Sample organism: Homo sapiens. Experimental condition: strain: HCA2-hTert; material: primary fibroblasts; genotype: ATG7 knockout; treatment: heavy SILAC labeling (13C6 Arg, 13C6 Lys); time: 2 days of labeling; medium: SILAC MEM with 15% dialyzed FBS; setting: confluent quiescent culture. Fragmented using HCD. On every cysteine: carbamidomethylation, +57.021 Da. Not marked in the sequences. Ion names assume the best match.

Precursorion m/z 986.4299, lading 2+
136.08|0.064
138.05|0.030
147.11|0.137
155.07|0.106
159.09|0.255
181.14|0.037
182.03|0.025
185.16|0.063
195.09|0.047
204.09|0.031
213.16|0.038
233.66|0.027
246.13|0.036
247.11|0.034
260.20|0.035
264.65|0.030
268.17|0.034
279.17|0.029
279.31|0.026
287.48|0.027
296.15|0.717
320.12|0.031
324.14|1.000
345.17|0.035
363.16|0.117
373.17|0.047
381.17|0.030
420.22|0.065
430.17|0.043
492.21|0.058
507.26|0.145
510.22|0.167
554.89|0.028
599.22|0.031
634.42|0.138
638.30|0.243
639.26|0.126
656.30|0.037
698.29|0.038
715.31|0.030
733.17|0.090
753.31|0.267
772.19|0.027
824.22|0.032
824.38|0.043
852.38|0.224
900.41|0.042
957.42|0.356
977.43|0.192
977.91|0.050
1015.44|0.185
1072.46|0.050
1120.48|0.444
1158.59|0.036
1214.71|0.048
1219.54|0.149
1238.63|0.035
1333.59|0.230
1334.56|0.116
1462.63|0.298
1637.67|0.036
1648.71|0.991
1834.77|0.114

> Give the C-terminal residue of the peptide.
Lysine, symbol K.

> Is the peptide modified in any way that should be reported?
No, nothing to report.

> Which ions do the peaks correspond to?
324.14: b2
1648.71: y13
296.15: a2
1120.48: y9
957.42: y8
1462.63: y12
753.31: b5
159.09: W immonium
638.30: y5
1333.59: y11
852.38: b6
977.43: parent-H2O^2+
1015.44: b7
510.22: b3
1219.54: b9
507.26: y4
147.11: y1
639.26: b4
1334.56: b10
1834.77: y14
420.22: y3
136.08: Y immonium
492.21: b3-H2O
977.91: parent-NH3^2+
1072.46: b8
373.17: internal-WW
824.38: a6
430.17: internal-WEN
260.20: y2
345.17: internal-WW-CO
320.12: internal-GFD

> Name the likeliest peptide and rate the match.
HWWENVYGFDMSCIK (secure, 99%)

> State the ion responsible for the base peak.
For m/z 324.14, the assignment is b2: the first 2 residues (HW), charge 1+.

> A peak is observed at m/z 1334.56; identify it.
You are looking at b10 at m/z 1334.56, which corresponds to the first 10 residues (HWWENVYGFD), charge 1+.